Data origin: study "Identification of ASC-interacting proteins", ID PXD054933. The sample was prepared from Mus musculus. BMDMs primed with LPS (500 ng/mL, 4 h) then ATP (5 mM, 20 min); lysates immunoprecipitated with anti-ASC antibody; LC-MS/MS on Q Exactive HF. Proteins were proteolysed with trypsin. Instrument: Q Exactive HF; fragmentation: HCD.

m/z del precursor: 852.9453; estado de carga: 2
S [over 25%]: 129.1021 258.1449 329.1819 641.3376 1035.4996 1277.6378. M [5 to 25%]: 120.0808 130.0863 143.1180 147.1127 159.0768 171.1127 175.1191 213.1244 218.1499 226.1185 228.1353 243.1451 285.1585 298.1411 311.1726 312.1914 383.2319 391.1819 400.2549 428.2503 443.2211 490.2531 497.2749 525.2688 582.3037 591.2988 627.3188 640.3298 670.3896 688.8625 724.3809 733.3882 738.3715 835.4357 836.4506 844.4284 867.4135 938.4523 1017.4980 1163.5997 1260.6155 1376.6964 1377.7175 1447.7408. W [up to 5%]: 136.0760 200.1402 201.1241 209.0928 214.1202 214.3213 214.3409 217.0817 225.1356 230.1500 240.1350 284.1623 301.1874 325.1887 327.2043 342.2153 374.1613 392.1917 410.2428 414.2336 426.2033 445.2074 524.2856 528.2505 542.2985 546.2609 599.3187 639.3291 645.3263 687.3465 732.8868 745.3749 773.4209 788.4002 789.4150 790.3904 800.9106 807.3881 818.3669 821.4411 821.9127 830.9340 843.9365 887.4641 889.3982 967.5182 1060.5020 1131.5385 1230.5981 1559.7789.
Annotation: none made
Peptide: no reliable match
Neutral mass: 1703.876 Da